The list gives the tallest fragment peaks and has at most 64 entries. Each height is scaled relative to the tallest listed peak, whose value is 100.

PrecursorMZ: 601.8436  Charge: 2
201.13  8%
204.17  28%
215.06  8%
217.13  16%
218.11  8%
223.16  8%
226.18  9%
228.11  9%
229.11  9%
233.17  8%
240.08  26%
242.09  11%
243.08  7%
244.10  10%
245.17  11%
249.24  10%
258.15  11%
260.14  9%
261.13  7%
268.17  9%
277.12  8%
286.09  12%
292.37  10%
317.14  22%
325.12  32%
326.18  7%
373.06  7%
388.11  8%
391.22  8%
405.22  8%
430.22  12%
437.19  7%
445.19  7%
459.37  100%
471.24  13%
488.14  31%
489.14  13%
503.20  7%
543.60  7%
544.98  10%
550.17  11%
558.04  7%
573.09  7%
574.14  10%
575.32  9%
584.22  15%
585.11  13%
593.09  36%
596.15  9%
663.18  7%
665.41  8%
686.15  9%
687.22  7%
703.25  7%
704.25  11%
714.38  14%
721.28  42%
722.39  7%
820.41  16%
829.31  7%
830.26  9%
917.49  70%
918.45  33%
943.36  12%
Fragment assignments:
m/z 204.17: y2
m/z 317.14: y3
m/z 430.22: y4
m/z 721.28: y6
m/z 820.41: y7
m/z 917.49: y8
m/z 459.37: y8(2+)
m/z 286.09: b3
m/z 703.25: y6-H2O
m/z 258.15: a3
m/z 593.09: precursor-H2O(2+)
m/z 722.39: y6 isotope
m/z 918.45: y8 isotope
First choice: EGVPVQYIIGK
Confidence: 99%
Next best: none
Modifications: none | Theoretical neutral mass: 1201.6707 Da | Bond coverage: 6 of 10 | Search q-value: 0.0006 | Organism: Bacillus subtilis

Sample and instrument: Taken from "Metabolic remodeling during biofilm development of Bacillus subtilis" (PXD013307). The sample under study is from Bacillus subtilis subsp. subtilis NCIB 3610 = ATCC 6051 = DSM 10. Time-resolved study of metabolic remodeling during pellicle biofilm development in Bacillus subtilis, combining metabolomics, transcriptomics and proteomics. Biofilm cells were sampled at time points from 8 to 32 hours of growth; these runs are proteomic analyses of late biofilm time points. Sample details: strain: NCIB 3610; material: pellicle biofilm cells; time: 32 h. The protein sample was treated with trypsin for digestion. Fragmentation: HCD. Expect fragment mass errors of up to 0.5 m/z.